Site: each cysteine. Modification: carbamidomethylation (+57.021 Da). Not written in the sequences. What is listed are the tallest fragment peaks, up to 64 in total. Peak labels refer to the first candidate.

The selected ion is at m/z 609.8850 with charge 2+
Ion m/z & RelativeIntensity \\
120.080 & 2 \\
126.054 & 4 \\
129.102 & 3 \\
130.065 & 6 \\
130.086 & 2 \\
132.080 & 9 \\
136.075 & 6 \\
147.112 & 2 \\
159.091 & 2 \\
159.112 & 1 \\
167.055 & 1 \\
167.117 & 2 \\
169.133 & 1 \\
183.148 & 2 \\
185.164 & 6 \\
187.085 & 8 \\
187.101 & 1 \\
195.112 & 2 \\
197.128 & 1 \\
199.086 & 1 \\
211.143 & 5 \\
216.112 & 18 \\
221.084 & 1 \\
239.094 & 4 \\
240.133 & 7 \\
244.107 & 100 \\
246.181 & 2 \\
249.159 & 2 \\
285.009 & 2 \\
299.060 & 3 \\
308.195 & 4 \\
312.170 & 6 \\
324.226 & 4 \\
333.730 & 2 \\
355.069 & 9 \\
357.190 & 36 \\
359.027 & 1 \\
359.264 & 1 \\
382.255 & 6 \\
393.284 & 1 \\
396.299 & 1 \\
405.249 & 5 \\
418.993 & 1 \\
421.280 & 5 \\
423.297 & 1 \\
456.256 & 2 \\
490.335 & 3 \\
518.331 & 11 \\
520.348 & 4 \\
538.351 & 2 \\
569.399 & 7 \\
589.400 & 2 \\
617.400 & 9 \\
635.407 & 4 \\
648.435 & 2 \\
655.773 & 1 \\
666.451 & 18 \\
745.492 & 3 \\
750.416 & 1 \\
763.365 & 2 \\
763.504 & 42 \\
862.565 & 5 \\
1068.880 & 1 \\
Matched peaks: 147.112 y1 | 246.181 y2 | 359.264 y3 | 569.399 y5 | 666.451 y6 | 333.730 y6(2+) | 763.504 y7 | 382.255 y7(2+) | 862.565 y8 | 244.107 b2 | 357.190 b3 | 456.256 b4 | 129.102 y1-H2O | 130.086 y1-NH3 | 216.112 a2 | 167.117 int(PP-CO) | 169.133 int(VP-CO) | 183.148 int(PL-CO) | 195.112 int(PP) | 197.128 int(VP) | 211.143 int(PL) | 308.195 int(PPL) | 324.226 int(PLL) | 405.249 int(PPPL) | 421.280 int(PPLL) | 423.297 int(PLLV) | 518.331 int(PPPLL) | 520.348 int(PPLLV) | 617.400 int(PPPLLV) | 159.091 W immonium
Top candidate: GWLVPPPLLVK
Probability: 99%
Alternative assignments: none
Modifications: none
Calculated monoisotopic mass: 1217.7536 Da
Matched intensity: 74%
Bond coverage: 8 of 10
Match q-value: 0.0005
Order not shown by the fragments: G1-W2, P7-L8

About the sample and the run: Protease for the digest: trypsin. How were the spectra acquired? On Q Exactive, using HCD.